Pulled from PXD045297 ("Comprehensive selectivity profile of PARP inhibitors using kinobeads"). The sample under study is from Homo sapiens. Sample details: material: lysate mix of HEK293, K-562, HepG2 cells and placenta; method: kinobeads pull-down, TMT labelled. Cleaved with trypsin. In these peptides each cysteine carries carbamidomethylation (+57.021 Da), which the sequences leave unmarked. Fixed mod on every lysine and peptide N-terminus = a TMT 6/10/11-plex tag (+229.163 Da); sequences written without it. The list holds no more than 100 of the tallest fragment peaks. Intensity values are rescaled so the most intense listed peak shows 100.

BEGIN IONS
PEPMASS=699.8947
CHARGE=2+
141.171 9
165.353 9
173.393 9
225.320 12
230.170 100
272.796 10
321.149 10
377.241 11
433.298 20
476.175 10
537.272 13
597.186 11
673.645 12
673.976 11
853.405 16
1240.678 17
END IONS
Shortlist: {"FCSAASIGK": "99%"}
Chemical formula: C56[13C]8H105N13[15N]2O17S
Theoretical neutral mass: 1397.7743 Da
Bonds covered: 4 of 8
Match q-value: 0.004
Organism: Homo sapiens
Measured neutral mass: 1397.775 Da
Residues whose order the peaks leave open: S3-S6, G8-K9
Marked peaks: 230.17 [cleaved tag], 377.24 [b1], 433.30 [y2], 537.27 [b2], 853.41 [b6]